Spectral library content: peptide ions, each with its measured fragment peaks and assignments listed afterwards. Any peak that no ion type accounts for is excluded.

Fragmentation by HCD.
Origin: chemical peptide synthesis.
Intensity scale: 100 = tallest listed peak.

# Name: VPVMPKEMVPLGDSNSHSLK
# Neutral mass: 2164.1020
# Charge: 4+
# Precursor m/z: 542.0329
1011.536/12 "b9"
944.441/15 "y9"
935.464/4 "y17^2"
912.463/11 "b8"
869.943/7 "y16^2"
772.393/3 "y7"
692.846/3 "y13^2"
689.350/44 "y19^3"
657.001/18 "y18^3"
627.331/8 "y12^2"
623.978/15 "y17^3"
585.306/11 "int. PKEMV"
580.297/13 "y16^3"
577.793/100 "y11^2"
568.789/6 "y11-H2O^2"
554.797/3 "b10^2"
538.031/4 "parent-NH3^4 M+1"
537.778/5 "parent-NH3^4"
529.269/7 "y10^2"
517.516/95 "y19^4 M+1"
517.265/86 "y19^4"
506.271/12 "b9^2"
472.725/8 "y9^2"
456.737/13 "b8^2"
427.237/6 "b4"
386.700/4 "y7^2"
385.531/42 "y11^3"
328.169/4 "int. PVM"
296.196/3 "b3"
231.116/3 "int. VM"
211.144/6 "int. PL"
197.128/12 "b2"
183.149/9 "int. PL-CO"
169.133/11 "a2"
147.113/5 "y1"
130.086/3 "y1-NH3"
129.102/5 "y1-H2O"
$$$$
Est. probability: 99%

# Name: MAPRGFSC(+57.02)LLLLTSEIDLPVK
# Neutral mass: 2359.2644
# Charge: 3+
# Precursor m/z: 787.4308
1246.646/20 "b11"
1227.728/25 "y11"
1133.562/31 "b10"
1114.632/57 "y10"
1009.527/23 "b18^2"
1001.553/100 "y9"
952.989/14 "b17^2"
900.509/40 "y8"
886.462/27 "b16-H2O^2"
829.935/14 "b15-H2O^2"
813.476/14 "y7"
781.423/84 "parent-H2O^3"
765.410/23 "b14-H2O^2"
730.885/32 "b13^2"
684.433/19 "y6"
680.365/63 "b12^2"
623.827/83 "b11^2"
567.282/68 "b10^2"
510.745/23 "b9^2"
343.234/37 "y3"
203.085/56 "b2"
175.090/52 "a2"
147.113/12 "y1"
120.081/24 "imm(F)"
$$$$
Est. probability: 99%

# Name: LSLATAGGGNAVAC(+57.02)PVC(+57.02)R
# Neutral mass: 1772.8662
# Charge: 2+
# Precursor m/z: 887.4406
1460.682/6 "y15"
1389.634/32 "y14"
1288.585/36 "y13"
1243.607/18 "b14"
1217.549/100 "y12"
1200.526/4 "y12-NH3"
1160.531/34 "y11"
1103.505/23 "y10"
1065.573/7 "b13-H2O"
1046.486/12 "y9"
1012.548/17 "b12"
932.440/23 "y8"
913.471/15 "b11"
895.463/6 "b11-H2O"
878.435/47 "parent-H2O^2"
861.409/36 "y7"
787.383/14 "y16^2"
778.875/5 "y16-NH3^2"
762.338/83 "y6"
730.839/13 "y15^2"
695.321/13 "y14^2"
691.301/54 "y5"
653.359/4 "b8-H2O"
644.800/4 "y13^2"
614.349/5 "b7"
596.341/8 "b7-H2O"
586.355/3 "a7"
557.328/12 "b6"
539.317/22 "b6-H2O"
531.270/88 "y4"
486.292/10 "b5"
468.282/17 "b5-H2O"
458.294/3 "a5"
385.244/13 "b4"
335.149/20 "y2"
314.206/8 "b3"
296.197/12 "b3-H2O"
272.159/6 "int. SLA"
175.118/7 "y1"
$$$$
Est. probability: 99%